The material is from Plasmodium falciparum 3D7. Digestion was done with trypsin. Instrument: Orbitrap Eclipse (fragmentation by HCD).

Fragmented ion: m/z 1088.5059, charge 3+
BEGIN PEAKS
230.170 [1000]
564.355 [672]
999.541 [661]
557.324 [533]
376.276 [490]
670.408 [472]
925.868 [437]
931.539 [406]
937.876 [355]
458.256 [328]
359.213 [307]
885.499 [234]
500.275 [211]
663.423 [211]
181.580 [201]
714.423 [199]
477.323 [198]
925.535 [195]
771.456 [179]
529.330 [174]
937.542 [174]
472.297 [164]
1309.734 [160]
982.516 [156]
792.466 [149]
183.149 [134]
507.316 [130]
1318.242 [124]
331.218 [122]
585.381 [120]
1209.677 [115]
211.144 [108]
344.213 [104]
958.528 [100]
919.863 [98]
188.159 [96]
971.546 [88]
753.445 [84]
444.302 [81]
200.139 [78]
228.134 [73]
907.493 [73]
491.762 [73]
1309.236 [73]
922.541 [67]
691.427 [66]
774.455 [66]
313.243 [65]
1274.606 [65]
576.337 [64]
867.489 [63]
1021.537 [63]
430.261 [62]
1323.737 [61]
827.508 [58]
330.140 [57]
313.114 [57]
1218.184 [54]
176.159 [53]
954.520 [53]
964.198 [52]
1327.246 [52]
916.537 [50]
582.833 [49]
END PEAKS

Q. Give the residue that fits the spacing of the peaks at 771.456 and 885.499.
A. It works out to 114.043, which fits asparagine (N) (residue mass 114.043).

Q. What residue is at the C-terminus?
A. Lysine, written K.

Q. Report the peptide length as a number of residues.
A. It contains 24 residues.

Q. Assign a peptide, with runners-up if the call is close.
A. [TMT6plex]-NNVLTNNPLINLEDS[Phospho]S[Phospho]DNDEVSTK[TMT6plex]
How sure: confident, 99%
Also possible: none

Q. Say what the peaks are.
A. 183.149 = internal PL-CO, 200.139 = internal IN-CO, 211.144 = internal PL, 228.134 = internal IN, 230.170 = tag ion, 330.140 = internal TNN, 344.213 = b(1), 376.276 = y(1), 430.261 = a(2), 458.256 = b(2), 477.323 = y(2), 529.330 = a(3), 557.324 = b(3), 564.355 = y(3), 663.423 = y(4), 670.408 = b(4), 753.445 = b(5)-H2O, 771.456 = b(5), 774.455 = y(5)-H2O, 792.466 = y(5), 867.489 = b(6)-H2O, 885.499 = b(6), 907.493 = y(6), 971.546 = a(7), 982.516 = b(7)-NH3, 999.541 = b(7), 1021.537 = y(7), 1209.677 = b(9)

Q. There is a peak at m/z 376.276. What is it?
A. The ion observed at m/z 376.276 is y(1). It represents the last residue (K), charge 1+.

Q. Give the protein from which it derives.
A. Pre-mRNA-splicing factor CWC15, putative (PF3D7_0722500, Q8IBM8), residues 225 to 248.

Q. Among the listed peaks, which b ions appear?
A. b1, b2, b3, b4, b5, b6, b7 and b9.